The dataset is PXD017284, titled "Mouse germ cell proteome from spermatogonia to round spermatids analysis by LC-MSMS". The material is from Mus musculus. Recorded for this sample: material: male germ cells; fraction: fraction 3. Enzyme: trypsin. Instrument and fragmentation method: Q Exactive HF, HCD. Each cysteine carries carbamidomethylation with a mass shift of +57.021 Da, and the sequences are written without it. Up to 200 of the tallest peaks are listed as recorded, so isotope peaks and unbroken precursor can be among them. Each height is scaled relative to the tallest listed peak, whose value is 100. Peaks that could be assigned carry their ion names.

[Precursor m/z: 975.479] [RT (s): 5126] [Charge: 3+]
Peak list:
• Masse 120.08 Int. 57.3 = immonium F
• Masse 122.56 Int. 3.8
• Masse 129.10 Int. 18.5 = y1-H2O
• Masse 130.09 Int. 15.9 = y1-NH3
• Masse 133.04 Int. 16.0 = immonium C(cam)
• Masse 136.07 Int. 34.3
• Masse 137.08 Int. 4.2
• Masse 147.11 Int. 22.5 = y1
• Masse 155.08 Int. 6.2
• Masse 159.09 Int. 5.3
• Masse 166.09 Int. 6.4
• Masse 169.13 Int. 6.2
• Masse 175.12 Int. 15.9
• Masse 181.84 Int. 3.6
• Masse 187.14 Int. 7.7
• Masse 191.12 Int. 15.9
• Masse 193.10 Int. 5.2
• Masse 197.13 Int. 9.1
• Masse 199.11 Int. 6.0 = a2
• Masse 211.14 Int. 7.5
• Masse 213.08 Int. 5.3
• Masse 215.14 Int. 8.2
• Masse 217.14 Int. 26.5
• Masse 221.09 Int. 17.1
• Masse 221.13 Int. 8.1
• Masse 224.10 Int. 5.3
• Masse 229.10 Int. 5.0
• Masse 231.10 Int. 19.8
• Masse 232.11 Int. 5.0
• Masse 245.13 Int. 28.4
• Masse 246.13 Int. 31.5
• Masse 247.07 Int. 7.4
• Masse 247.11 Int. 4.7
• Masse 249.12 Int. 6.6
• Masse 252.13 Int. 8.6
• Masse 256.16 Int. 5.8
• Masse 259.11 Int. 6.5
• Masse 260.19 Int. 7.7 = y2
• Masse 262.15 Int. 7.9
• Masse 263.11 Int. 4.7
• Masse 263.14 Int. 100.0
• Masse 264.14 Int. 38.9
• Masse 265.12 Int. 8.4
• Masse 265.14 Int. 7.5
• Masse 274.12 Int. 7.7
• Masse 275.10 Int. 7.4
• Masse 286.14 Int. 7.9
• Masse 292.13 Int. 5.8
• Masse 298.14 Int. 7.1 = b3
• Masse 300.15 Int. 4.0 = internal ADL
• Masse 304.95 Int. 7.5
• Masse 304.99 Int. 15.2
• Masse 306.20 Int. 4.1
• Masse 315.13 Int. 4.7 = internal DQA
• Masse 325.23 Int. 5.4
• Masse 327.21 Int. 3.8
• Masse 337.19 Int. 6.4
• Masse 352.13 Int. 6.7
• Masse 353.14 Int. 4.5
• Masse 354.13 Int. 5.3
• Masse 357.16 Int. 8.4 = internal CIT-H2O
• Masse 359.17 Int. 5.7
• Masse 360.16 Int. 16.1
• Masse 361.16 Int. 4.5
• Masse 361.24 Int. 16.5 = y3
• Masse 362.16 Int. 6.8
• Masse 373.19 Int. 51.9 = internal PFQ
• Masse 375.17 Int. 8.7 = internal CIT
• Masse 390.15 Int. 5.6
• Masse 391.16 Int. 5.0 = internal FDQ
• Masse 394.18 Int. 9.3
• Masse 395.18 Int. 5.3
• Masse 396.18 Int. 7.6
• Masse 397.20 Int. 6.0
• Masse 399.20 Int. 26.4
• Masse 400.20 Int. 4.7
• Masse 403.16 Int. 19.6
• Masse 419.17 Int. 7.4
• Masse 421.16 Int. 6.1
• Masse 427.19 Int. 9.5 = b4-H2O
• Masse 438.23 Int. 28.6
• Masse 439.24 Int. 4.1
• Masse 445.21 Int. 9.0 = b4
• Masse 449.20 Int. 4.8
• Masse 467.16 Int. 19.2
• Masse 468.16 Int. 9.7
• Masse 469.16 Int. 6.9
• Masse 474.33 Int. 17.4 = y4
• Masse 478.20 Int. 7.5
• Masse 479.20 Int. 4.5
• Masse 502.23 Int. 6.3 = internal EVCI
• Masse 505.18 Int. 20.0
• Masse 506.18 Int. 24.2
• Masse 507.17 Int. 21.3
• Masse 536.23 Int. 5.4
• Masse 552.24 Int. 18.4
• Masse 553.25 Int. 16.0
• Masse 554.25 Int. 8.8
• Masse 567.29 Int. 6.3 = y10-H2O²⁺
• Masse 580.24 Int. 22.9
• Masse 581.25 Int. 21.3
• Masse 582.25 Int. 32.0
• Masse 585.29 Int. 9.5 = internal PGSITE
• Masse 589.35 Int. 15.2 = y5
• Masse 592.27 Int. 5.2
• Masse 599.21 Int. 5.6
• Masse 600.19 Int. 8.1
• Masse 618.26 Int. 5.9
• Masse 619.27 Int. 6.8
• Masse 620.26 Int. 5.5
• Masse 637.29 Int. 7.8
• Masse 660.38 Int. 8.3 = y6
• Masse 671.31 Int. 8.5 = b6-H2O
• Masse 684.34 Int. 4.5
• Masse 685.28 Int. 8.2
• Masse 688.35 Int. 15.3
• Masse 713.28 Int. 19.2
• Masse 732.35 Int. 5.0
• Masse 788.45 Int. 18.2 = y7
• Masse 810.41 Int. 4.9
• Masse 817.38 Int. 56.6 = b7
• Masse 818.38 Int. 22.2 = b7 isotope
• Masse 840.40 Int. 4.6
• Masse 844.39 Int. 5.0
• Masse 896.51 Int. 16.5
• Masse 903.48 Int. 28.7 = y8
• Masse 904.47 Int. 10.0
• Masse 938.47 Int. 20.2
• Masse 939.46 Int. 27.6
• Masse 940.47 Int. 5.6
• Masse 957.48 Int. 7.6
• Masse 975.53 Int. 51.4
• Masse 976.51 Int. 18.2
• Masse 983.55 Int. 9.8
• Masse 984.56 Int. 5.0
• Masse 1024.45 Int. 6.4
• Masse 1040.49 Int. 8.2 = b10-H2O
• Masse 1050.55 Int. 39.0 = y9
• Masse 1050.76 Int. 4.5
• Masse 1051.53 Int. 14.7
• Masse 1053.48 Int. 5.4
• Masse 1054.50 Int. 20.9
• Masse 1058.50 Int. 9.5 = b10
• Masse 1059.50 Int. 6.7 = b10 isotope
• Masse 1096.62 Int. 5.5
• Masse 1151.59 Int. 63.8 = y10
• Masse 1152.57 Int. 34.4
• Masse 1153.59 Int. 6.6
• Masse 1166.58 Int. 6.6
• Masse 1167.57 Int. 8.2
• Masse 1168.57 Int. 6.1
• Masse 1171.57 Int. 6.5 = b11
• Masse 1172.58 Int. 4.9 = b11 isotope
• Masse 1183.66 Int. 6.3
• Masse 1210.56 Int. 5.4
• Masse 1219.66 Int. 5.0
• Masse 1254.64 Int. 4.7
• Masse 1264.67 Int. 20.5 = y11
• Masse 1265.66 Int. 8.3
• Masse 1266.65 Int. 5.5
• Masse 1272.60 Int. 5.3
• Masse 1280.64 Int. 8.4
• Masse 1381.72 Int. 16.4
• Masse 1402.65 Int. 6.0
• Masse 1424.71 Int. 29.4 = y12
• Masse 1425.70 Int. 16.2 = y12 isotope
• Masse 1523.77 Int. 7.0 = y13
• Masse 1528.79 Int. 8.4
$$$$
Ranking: {"EPAFPFQPGSITEVCITFDQADLTIK": 0.99}
Elemental formula: C133H202N30O42S
Share of listed intensity explained: 31%
Bonds covered: 18 of 25
Protein match: Galectin-1 (Lgals1, P16045)
Position in protein: 75-100
Precursor neutral mass: 2923.415 Da
Order not fixed by the main ion series: E1-A3, P5-Q7, P8-S10, T12-E13